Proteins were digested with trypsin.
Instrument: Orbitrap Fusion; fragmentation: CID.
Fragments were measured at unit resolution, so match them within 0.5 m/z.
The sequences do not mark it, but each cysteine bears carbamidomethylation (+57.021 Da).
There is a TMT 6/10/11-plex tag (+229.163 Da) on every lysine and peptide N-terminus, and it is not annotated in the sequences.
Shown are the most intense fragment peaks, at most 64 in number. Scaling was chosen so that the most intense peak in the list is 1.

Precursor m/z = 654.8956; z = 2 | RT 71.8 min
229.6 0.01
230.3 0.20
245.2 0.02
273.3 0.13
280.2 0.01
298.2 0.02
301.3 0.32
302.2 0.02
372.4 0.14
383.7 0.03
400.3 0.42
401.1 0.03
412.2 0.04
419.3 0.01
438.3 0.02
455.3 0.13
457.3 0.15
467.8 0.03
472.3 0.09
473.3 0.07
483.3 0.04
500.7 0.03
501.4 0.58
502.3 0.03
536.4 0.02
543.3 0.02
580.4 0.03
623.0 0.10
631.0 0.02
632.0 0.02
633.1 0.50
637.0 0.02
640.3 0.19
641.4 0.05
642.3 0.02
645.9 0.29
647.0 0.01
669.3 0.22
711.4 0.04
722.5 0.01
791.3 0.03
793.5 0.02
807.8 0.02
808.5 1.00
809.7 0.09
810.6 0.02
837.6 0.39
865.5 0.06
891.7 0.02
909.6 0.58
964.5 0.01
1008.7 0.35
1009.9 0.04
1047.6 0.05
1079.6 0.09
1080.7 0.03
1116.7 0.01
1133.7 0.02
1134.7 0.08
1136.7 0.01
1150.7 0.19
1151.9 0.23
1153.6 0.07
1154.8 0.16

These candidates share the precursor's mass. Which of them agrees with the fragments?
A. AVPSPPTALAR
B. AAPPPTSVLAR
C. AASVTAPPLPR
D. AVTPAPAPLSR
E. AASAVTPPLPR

D, sequence AVTPAPAPLSR. Ion matches (b and y): 6 for A, 5 for B, 4 for C, 15 for D and 4 for E.

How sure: very high, 99%
Peak identities: a1 (273.3); b1 (301.3); a2 (372.4); b2 (400.3); y4-NH3 or y9 2+ (455.3); y4 (472.3); b3-H2O (483.3); b3 (501.4); b3 isotope (502.3); b4-H2O (580.4); y6 (640.3); precursor-H2O 2+ (645.9); b5 (669.3); y7 (711.4); y8 (808.5); b7 (837.6); y9-H2O (891.7); y9 (909.6); y10 (1008.7); b9 (1047.6); b10-H2O (1116.7); b10 (1134.7)